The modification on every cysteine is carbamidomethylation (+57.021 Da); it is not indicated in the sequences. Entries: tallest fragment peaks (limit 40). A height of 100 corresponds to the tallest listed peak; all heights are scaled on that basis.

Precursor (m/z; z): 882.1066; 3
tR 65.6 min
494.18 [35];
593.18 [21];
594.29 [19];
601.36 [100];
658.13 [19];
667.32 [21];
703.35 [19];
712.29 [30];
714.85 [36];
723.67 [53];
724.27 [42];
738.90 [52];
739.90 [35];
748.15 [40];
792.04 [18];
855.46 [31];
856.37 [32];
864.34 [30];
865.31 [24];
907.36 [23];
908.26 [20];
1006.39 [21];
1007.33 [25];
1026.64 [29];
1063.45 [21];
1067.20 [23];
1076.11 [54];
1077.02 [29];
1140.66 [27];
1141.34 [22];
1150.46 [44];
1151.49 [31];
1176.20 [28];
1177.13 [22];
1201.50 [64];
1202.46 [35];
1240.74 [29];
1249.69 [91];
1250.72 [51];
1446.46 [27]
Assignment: LHGGTPANFLDVGGSASENQVVEAFK - 90%
Mods: none
Calculated mass: 2643.2929 Da
Error: +1.9 ppm
Bonds covered: 8 of 25
Assigned peaks: y4 = 494.18; y5 = 593.18; b15^2+ or y14^2+ = 712.29; b16-H2O^2+ = 738.90; b8 or b16^2+ = 748.15; b18^2+ = 856.37; y19^2+ = 1006.39; b21^2+ = 1026.64; y9 = 1063.45; b22-H2O^2+ = 1067.20; b22^2+ = 1076.11; y22^2+ or b23^2+ = 1140.66; y10 = 1150.46; y10 13C = 1151.49; b24^2+ = 1176.20; b25-H2O^2+ = 1240.74; b25^2+ = 1249.69

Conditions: Enzyme: trypsin. Fragmented using CID. Low-resolution MS/MS; allow 0.5 m/z on fragment masses.